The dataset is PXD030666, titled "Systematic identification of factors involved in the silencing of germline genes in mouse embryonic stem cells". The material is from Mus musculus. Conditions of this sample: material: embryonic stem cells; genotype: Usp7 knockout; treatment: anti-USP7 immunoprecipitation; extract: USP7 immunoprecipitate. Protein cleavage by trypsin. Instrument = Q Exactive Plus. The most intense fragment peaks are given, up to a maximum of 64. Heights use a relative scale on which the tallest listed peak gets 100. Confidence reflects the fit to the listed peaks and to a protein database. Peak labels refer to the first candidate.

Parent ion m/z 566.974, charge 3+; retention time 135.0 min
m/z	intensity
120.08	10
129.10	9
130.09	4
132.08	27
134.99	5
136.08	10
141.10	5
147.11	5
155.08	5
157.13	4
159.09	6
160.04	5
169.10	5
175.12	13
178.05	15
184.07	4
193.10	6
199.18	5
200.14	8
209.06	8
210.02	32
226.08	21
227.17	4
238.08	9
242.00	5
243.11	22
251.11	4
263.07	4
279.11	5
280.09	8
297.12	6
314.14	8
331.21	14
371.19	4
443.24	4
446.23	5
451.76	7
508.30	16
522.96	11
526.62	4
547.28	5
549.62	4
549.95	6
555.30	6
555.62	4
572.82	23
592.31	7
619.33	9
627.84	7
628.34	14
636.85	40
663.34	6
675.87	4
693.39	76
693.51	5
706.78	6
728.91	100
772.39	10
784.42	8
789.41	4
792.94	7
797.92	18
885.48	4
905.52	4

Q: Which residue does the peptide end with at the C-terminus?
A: R (arginine).

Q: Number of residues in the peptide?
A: Its length is 14 residues.

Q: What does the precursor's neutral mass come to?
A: Take the m/z, subtract 1.00728, multiply what remains by 3, and you get 1697.900 Da.

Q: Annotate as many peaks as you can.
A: 175.12 y1 | 199.18 internal LI-CO | 226.08 b2-NH3 | 227.17 internal LI | 243.11 b2 | 297.12 b3-NH3 | 314.14 b3 | 371.19 internal LQE | 451.76 y7^2+ | 508.30 y8^2+ | 572.82 y9^2+ | 627.84 y10-H2O^2+ | 628.34 y10-NH3^2+ | 636.85 y10^2+ | 693.39 y11^2+ | 728.91 y12^2+ | 772.39 y6-NH3 | 784.42 y13-NH3^2+ | 789.41 y6 | 792.94 y13^2+ | 885.48 y7-NH3

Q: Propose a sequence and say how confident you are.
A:
1. NQALQELISELERR (0.99)